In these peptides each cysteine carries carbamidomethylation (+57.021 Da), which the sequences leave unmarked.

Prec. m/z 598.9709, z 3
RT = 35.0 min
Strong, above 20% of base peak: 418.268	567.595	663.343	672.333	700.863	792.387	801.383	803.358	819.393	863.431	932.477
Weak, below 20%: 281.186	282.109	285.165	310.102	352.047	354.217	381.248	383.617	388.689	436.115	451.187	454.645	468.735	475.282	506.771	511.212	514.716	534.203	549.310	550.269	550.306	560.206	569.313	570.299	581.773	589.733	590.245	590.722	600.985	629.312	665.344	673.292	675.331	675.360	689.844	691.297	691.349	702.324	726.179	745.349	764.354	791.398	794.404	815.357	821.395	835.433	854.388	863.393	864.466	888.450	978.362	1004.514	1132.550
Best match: KLMTEDTIAENMASIK (good)
Elemental formula: C75H131N19O27S2
Calculated mass: 1793.8903 Da
Precursor mass error: +0.3 ppm
Intensity explained: 36%
Bonds covered: 6 of 15
Protein: Tyrosine--tRNA ligase (tyrS, Q57DI5)
Organism: Brucella abortus
Annotation:
863.431,y8
819.393,b7
792.387,y7
663.343,y6
418.268,y4
801.383,b7-H2O
932.477,b8
549.310,y5
791.398,a7
1132.550,b10

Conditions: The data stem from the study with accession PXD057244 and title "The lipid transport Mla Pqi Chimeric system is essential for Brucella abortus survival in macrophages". The sample originates from Brucella abortus. Sample conditions: material: cell lysate; extract: Strep-tag affinity pull-down of MpcA (MagStrep XT beads). Enzyme used for proteolysis: trypsin. MS/MS acquired on timsTOF Pro.